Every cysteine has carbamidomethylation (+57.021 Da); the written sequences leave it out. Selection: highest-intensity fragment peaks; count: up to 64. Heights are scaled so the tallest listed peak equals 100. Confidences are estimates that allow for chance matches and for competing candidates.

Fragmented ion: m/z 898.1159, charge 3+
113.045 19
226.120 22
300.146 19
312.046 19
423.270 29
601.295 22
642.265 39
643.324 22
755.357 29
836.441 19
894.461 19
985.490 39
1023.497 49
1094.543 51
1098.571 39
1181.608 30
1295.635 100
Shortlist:
- DPQTEAIVMIGEIGGSAEEEAAAYIK: fairly confident
PTMs: none | Mass error: +11.5 ppm | Explained intensity: 61% | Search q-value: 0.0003 | Species: Escherichia coli
Explained peaks: PQ internal at 226.120, b6 at 642.265, b7 at 755.357, y8 at 894.461, y9 at 1023.497, y10 at 1094.543, b10 at 1098.571, y13 at 1295.635

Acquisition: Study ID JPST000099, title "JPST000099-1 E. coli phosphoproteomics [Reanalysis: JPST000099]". The biological source of the sample is Escherichia coli. Sample conditions: extract: phosphopeptide enrichment. The sample was digested using trypsin. Recorded on TripleTOF 5600.